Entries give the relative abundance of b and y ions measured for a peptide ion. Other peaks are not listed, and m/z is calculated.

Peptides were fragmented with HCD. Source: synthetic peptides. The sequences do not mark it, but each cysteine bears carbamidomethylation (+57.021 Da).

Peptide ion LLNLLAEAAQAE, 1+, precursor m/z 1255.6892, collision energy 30
227.175	13	b2
341.218	100	b3
347.156	6	y3
418.193	3	y4
454.302	56	b4
567.386	20	b5
638.424	17	b6
767.466	15	b7
838.503	24	b8
909.540	14	b9
1037.599	4	b10

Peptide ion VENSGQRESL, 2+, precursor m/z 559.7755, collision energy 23
132.102	4	y1
219.134	13	y2
229.118	71	b2
343.161	14	b3
348.177	2	y3
388.698	1	y7^2
430.193	10	b4
445.720	26	y8^2
450.712	7	b8^2
487.215	2	b5
494.228	30	b9^2
504.278	10	y4
510.241	14	y9^2
615.273	3	b6
632.336	7	y5
689.358	31	y6
771.374	5	b7
776.390	31	y7
890.433	100	y8
900.417	13	b8
987.449	5	b9
1019.475	12	y9

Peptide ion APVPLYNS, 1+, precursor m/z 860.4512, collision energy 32
169.097	13	b2
220.093	7	y2
268.166	11	b3
365.218	10	b4
383.156	24	y3
478.302	10	b5
593.293	100	y5
641.366	8	b6
692.361	3	y6

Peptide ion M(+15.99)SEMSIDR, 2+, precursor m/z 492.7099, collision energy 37
175.119	90	y1
235.075	33	b2
290.146	22	y2
364.117	21	b3
403.230	22	y3
490.262	100	y4
621.302	79	y5
750.345	38	y6
837.377	38	y7

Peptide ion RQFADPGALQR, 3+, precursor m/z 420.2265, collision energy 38
175.119	44	y1
285.167	37	b2
303.178	21	y2
321.190	14	y6^2
416.262	25	y3
432.235	44	b3
487.299	31	y4
503.272	27	b4
544.320	100	y5
618.299	100	b5
641.373	52	y6
772.374	11	b7

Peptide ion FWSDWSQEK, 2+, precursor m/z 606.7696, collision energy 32
147.113	3	y1
276.155	6	y2
334.155	23	b2
404.214	6	y3
421.187	2	b3
491.246	21	y4
533.235	2	y8^2
677.325	28	y5
792.352	14	y6
879.384	100	y7
1065.464	14	y8